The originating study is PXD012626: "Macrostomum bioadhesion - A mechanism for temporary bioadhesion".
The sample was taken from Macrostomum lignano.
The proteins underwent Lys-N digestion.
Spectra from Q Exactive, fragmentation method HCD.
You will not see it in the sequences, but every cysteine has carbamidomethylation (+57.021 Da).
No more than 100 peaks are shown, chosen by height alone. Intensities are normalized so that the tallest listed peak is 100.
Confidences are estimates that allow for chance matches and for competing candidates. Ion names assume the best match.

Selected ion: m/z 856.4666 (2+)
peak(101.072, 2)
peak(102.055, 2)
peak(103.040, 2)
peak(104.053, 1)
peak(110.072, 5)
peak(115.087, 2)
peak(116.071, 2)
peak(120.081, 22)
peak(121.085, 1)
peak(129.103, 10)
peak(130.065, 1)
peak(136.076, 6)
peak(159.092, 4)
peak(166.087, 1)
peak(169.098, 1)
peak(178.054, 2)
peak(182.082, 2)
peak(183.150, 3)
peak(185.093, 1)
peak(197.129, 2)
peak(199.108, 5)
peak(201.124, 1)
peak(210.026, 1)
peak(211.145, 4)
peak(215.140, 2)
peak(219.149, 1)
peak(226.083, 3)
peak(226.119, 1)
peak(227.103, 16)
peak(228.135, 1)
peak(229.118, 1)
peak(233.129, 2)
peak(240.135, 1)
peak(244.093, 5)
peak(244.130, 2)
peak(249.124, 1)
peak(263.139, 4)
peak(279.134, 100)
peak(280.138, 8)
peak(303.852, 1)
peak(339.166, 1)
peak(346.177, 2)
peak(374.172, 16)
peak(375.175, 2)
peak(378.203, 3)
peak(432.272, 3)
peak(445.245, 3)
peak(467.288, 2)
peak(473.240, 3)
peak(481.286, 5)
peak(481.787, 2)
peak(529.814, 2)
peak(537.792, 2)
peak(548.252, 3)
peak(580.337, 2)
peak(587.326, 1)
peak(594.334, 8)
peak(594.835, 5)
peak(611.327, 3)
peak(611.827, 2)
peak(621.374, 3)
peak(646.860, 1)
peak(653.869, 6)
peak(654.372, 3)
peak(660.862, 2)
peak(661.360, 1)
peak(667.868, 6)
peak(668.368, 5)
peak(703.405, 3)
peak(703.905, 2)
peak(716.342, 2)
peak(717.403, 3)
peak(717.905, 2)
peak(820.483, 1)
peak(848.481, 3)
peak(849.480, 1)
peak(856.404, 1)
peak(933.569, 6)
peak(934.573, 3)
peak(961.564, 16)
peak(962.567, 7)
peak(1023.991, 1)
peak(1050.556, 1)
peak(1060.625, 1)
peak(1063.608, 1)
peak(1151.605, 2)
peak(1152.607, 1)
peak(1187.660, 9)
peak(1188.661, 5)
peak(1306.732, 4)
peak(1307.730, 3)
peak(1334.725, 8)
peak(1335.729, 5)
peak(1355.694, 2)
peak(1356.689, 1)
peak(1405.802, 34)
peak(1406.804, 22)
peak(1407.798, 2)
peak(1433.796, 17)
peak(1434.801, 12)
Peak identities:
| m/z | ion |
|---|---|
| 182.082 | y1+ +Y |
| 279.134 | y2+ +P |
| 378.203 | y3+ +V |
| 432.272 | b3+ +KFR |
| 848.481 | b7+ |
| 961.564 | b8+ +L |
| 481.286 | b8++ |
| 529.814 | b9++ +P |
| 1187.660 | b10+ +E |
| 594.334 | b10++ |
| 1334.725 | b11+ +F |
| 667.868 | b11++ |
| 1433.796 | b12+ +V |
| 717.403 | b12++ |
| 820.483 | a7+ |
| 933.569 | a8+ |
| 1306.732 | a11+ |
| 1405.802 | a12+ |
| 169.098 | int PA |
| 183.150 | int LP-CO |
| 197.129 | int VP |
| 199.108 | int PE-CO |
| 211.145 | int LP |
| 227.103 | int PE |
| 249.124 | int TF |
| 374.172 | int PEF |
| 473.240 | int PEFV |
| 102.055 | E immonium |
| 120.081 | F immonium |
| 136.076 | Y immonium |
| 121.085 | F immonium M+1 |
| 280.138 | y2+ M+1 |
| 375.175 | int PEF M+1 |
| 481.787 | b8++ M+1 |
| 594.835 | b10++ M+1 |
| 668.368 | b11++ M+1 |
| 717.905 | b12++ M+1 |
| 849.480 | b7+ M+1 |
| 934.573 | a8+ M+1 |
| 962.567 | b8+ M+1 |
| 1188.661 | b10+ M+1 |
| 1307.730 | a11+ M+1 |
| 1335.729 | b11+ M+1 |
| 1406.804 | a12+ M+1 |
| 1407.798 | a12+ M+2 |
| 1434.801 | b12+ M+1 |
Candidate: KFRPATFLPEFVPY
Match confidence: almost certain
Mods: none | Theoretical neutral mass: 1710.9134 Da | Mass error: +3.1 ppm | Intensity explained: 77% | Cleavages seen: 8 of 13 | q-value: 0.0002 | Precursor neutral mass: 1710.919 Da | Residues the ladder does not order: K1-R3, P4-F7